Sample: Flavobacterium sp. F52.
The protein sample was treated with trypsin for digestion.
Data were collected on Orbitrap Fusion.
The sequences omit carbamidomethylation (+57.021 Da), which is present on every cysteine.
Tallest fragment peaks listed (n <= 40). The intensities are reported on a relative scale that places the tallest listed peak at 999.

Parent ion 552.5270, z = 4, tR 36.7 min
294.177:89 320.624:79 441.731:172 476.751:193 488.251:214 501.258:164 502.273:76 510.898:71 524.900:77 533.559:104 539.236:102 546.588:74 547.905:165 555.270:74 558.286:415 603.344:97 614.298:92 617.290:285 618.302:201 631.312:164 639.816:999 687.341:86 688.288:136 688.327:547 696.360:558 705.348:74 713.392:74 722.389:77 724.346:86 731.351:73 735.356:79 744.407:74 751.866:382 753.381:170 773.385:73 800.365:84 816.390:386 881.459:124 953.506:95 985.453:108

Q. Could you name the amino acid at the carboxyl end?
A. Lysine (K).

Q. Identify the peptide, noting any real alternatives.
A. {"KPFDEAQLYYAHIEHAFK": "99%"}

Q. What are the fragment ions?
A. 639.816 y10++, 696.360 y11++, 688.327 b6, 558.286 y9++, 816.390 b7, 751.866 y12-NH3++, 617.290 b5, 488.251 b4, 476.751 y8++, 631.312 y5, 688.288 int PFDEAQ, 881.459 y7, 614.298 y5-NH3, 294.177 y2, 687.341 y11-H2O++, 502.273 y4, 744.407 y6

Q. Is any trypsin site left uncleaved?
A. Zero.